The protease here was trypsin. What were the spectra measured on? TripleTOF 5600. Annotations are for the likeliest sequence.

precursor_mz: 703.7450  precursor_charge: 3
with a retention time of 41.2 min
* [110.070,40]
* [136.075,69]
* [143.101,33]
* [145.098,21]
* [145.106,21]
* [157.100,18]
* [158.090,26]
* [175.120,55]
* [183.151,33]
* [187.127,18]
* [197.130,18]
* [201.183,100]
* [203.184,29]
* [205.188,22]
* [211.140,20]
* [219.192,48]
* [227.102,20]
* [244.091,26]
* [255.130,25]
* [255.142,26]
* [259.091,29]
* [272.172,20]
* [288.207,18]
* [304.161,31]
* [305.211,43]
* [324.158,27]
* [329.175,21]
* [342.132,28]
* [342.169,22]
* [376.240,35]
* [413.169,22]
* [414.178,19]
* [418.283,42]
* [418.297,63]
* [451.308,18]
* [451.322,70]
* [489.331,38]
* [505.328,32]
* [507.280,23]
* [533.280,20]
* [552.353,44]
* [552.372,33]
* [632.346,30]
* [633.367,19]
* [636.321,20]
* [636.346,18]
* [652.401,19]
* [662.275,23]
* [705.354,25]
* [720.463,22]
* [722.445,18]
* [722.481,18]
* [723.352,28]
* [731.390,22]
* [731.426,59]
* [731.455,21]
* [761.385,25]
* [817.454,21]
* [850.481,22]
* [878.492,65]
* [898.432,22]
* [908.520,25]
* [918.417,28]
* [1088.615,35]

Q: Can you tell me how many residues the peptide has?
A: Length: 14 residues.

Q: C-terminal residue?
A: K, that is, lysine.

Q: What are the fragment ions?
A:
451.322	y1 +K(+304.21)
552.372	y2 +T
722.481	y4 +GL
908.520	y6 +GE
418.297	b1 +(+304.21)-L
505.328	b2 +S
731.426	b4 +PE
878.492	b5 +F
1088.615	b7 +PI
244.091	GEG internal
305.211	intact tag

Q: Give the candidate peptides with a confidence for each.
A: (+304.21)-LSPEFPIIGEGLTK(+304.21)
Assignment confidence: confident